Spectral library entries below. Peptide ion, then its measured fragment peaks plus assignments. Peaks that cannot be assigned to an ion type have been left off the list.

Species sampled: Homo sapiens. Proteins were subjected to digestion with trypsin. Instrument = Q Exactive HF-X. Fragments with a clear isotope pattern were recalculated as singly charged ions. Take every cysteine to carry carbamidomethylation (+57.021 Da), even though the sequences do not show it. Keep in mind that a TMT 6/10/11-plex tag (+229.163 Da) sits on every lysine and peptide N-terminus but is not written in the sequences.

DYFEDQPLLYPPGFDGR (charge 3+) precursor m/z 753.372
1027.456	541 b6,
899.398	358 b5,
784.371	253 b4,
745.363	531 y7,
655.328	215 b3,
648.309	264 y6,
508.262	187 b2,
232.140	288 y2,
230.170	999 intact tag,
136.076	224 immonium Y,
120.081	360 immonium F
Certainty: confident, 99%

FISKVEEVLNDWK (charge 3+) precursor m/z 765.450
2294.338	999 p,
1918.103	57 y12,
1805.023	66 y11,
1732.990	288 b11,
1617.960	64 b10,
1503.919	93 b9,
1390.836	239 b8,
1362.840	106 a8,
1291.767	507 b7,
1263.772	133 a7,
1261.664	48 y8,
1162.725	202 b6,
1134.730	45 a6,
1132.629	67 y7,
1033.682	80 b5,
1005.686	67 a5,
934.613	98 b4,
904.510	107 y5,
791.426	131 y4,
677.383	73 y3,
562.356	427 y2,
490.323	78 b2,
377.239	147 b1,
376.276	270 y1,
349.243	57 a1,
230.170	508 intact tag,
120.081	45 immonium F
Certainty: confident, 99%

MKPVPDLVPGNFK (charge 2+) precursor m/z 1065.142
1769.072	93 y12,
1606.942	23 b11,
1411.813	112 y11,
1338.822	330 b8,
1310.824	72 a8,
1239.755	285 b7,
1215.694	231 y9,
1126.670	456 b6,
1003.612	113 y7,
914.590	251 b4,
890.530	63 y6,
886.595	166 a4,
815.521	55 b3,
791.462	999 y5,
774.432	25 y5-NH3,
718.468	418 b2,
694.409	22 y4,
690.474	174 a2,
637.387	44 y3,
554.387	23 int(KPV),
523.344	111 y2,
376.275	162 y1,
361.210	88 b1,
333.215	40 a1,
326.171	35 int(PDL),
269.124	29 int(PGN),
230.170	594 intact tag,
213.087	22 int(PD)
Certainty: confident, 99%

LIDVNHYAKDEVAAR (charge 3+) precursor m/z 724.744
2172.218	999 p,
1927.064	28 b13,
1829.968	61 y14,
1756.966	75 b11,
1716.886	59 y13,
1627.922	102 b10,
1601.860	152 y12,
1502.793	43 y11,
1388.749	87 y10,
1251.689	104 y9,
1088.627	54 y8,
921.535	72 b6,
784.479	156 b5,
670.435	51 b4,
660.330	30 y6,
571.365	204 b3,
545.304	145 y5,
456.338	37 b2,
416.261	67 y4,
343.254	126 b1,
315.259	58 a1,
230.170	422 intact tag,
175.119	181 y1,
136.076	31 immonium Y,
110.071	190 immonium H
Certainty: confident, 99%